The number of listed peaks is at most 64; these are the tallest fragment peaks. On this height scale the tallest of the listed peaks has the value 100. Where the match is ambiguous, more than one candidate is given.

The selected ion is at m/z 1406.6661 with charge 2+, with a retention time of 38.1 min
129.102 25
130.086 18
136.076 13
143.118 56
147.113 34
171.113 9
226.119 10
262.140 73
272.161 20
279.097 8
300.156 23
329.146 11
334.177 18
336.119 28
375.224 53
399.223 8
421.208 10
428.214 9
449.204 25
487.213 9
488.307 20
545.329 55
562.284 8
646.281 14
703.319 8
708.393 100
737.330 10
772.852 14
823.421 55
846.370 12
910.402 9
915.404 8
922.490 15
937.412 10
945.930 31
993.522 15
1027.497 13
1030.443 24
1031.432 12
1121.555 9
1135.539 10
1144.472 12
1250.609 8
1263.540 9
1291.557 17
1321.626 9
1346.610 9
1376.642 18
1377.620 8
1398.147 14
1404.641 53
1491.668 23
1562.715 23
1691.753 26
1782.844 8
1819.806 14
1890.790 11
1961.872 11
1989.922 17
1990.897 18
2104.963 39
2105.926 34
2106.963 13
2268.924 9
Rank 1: [+57.0215]-IEQDTDRDNFLSAEQAVDYGLIDK 40%; else IE[+57.0215]QDTDRDNFLSAEQAVDYGLIDK 10%
The doubt is over which residue is modified.
Precursor neutral mass: 2811.318 Da
Assigned peaks (first sequence): 129.102: y1-H2O, 130.086: y1-NH3, 136.076: immonium Y, 143.118: a1, 147.113: y1, 171.113: b1, 262.140: y2, 272.161: a2, 279.097: internal DY, 300.156: b2, 329.146: internal AEQ, 334.177: internal YGL, 336.119: internal DYG, 375.224: y3, 399.223: internal GLID, 428.214: b3, 449.204: internal AVDY, 488.307: y4, 545.329: y5, 708.393: y6, 737.330: b12-H2O++, 772.852: b13-H2O++, 823.421: y7, 846.370: b14++, 910.402: b15++, 915.404: b7, 922.490: y8, 937.412: b16-NH3++, 945.930: b16++, 993.522: y9, 1030.443: b8, 1135.539: y20++, 1144.472: b9, 1291.557: b10, 1321.626: y23++, 1376.642: a11, 1398.147: precursor-NH3++, 1404.641: b11, 1491.668: b12, 1562.715: b13, 1691.753: b14, 1819.806: b15, 1989.922: b17, 2104.963: b18

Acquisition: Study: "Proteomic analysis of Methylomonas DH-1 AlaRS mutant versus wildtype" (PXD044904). The material is from Methylomonas sp. Sample conditions: strain: DH-1; material: cells; medium: nitrate mineral salts medium with 20% methane. Digestion was done with trypsin. The spectra come from Q Exactive Plus, and fragmentation was by HCD.